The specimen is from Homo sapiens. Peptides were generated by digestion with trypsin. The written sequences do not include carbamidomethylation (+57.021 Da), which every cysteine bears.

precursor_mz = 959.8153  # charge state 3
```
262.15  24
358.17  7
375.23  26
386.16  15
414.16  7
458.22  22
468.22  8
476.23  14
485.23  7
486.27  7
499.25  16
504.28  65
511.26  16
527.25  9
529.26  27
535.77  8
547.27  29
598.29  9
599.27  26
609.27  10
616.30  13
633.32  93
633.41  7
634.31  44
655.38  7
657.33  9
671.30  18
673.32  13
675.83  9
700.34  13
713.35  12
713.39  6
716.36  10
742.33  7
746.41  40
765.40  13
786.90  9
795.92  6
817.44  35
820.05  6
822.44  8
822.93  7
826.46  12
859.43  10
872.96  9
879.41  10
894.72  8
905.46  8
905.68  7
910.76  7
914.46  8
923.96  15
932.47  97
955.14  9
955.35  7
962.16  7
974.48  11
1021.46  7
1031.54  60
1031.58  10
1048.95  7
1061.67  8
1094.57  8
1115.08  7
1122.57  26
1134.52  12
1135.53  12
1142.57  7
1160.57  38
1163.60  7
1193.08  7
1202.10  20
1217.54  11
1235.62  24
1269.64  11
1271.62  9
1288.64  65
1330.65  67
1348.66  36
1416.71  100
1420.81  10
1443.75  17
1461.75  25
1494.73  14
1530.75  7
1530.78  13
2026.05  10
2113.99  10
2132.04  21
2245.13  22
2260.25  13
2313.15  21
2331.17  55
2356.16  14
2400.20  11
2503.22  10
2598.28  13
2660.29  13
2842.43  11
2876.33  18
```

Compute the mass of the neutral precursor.
With 1.00728 as the proton mass, (m/z − 1.00728) × 3 = 2876.424 Da.

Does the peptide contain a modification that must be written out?
No, nothing to report.

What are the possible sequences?
SVTTSASGSENLTLIQQEVDALEELSR (confidence 99%)

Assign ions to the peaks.
262.15 = y(2); 375.23 = y(3); 386.16 = int(QQE); 458.22 = b(5)-H2O; 476.23 = b(5); 485.23 = int(QQEV); 486.27 = y(4)-H2O; 499.25 = int(IQQE); 504.28 = y(4); 529.26 = b(6)-H2O; 547.27 = b(6); 616.30 = b(7)-H2O; 633.32 = y(5); 634.31 = b(7); 673.32 = b(8)-H2O; 700.34 = y(12)-NH3++; 746.41 = y(6); 765.40 = y(13)++; 817.44 = y(7); 914.46 = y(8)-H2O; 932.47 = y(8); 1021.46 = b(11); 1031.54 = y(9); 1122.57 = y(20)++; 1134.52 = b(12); 1135.53 = b(12) M+1; 1142.57 = y(10)-H2O; 1160.57 = y(10); 1193.08 = y(22)-NH3++; 1217.54 = b(13)-H2O; 1271.62 = y(11)-NH3; 1288.64 = y(11); 1330.65 = b(14)-H2O; 1348.66 = b(14); 1416.71 = y(12); 1443.75 = b(15)-H2O; 1461.75 = b(15); 2113.99 = b(21)-H2O; 2132.04 = b(21); 2245.13 = b(22); 2313.15 = y(21)-H2O; 2331.17 = y(21); 2356.16 = b(23)-H2O; 2503.22 = b(24); 2598.28 = b(25)-H2O

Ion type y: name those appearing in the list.
y2, y3, y4, y5, y6, y7, y8, y9, y10, y11, y12, y13, y20 and y21.

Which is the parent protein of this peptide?
Golgi pH regulator A (GPR89A, B7ZAQ6), residues 233 to 259.